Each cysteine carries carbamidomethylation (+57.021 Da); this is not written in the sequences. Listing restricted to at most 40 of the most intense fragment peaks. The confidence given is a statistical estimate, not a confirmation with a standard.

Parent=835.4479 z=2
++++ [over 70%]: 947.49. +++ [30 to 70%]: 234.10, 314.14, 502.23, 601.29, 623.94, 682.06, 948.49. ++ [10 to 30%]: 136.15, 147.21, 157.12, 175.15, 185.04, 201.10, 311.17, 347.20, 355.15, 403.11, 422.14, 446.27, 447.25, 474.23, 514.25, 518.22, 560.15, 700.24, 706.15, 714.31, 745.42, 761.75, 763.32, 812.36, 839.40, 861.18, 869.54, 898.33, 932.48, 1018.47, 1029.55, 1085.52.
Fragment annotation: y2 +SK (234.10), y3 +L (347.20), y4 +V (446.27), y7 +AFV (763.32), y9 +PS (947.49), y9++ (474.23), b2 +LA (185.04), b3 +E (314.14), y7-H2O (745.42), y10-NH3 (1029.55), a2 (157.12), immonium Y (136.15), y9 isotope (948.49)
Plausible peptides: {"LAEYM[+15.9949]VPSAFVVLSK": "confident, 99%"}
Modified residues: oxidation on M5; Elemental formula: C78H124N16O22S; Matched intensity: 37%; Cleavages seen: 7 of 14; Protein match: Amino acid adenylation domain (Tery_2968, Q110E8); Location: 937-951; Organism: Trichodesmium erythraeum; Order not shown by the fragments: L1-A2, Y4-V6, P7-S8, A9-V11, S14-K15

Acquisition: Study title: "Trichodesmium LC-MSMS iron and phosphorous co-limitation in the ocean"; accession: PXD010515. The sample originates from Trichodesmium erythraeum IMS101. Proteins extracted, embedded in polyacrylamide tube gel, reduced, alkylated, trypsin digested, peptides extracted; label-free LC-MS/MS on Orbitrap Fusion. Sample details: strain: IMS101. Cleaved with trypsin. Analysis was carried out on Orbitrap Fusion. Fragment masses are of low resolution, good to about 0.5 m/z.